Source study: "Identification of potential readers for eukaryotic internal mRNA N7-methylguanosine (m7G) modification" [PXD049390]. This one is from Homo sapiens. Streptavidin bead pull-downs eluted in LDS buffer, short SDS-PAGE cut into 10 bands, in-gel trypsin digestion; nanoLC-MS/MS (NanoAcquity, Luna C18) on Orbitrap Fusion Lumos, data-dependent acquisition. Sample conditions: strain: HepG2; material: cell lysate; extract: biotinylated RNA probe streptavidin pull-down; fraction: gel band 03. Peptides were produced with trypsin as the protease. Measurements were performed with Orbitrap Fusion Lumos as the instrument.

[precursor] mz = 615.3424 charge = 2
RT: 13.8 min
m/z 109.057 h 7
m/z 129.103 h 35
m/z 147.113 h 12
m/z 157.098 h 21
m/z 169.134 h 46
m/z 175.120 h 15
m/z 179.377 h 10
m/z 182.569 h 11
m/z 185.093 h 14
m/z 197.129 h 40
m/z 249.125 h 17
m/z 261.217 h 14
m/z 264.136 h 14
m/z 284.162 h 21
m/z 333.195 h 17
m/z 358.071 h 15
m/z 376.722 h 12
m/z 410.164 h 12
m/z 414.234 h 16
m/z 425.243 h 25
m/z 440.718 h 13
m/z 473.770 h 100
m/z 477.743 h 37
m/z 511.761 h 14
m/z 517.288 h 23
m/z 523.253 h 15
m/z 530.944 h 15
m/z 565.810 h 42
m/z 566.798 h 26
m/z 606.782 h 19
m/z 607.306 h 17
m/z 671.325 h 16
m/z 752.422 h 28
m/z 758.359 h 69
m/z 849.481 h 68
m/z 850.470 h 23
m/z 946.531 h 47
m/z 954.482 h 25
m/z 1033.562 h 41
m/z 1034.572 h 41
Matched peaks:
147.11: y_1
333.20: y_2
752.42: y_6
849.48: y_7
425.24: y_7 2+
946.53: y_8
473.77: y_8 2+
1033.56: y_9
517.29: y_9 2+
565.81: y_10 2+
197.13: b_2
284.16: b_3
129.10: y_1-H2O
169.13: a_2
157.10: internal PS-CO
185.09: internal PS
1034.57: y_9 isotope
Proposed sequence: VPSPPPGHKWK 99%
Mods: none; Molecular formula: C59H88N16O13; Monoisotopic mass: 1228.6717 Da; Mass error: -1.2 ppm; Bond coverage: 7 of 10; Observed mass: 1228.670 Da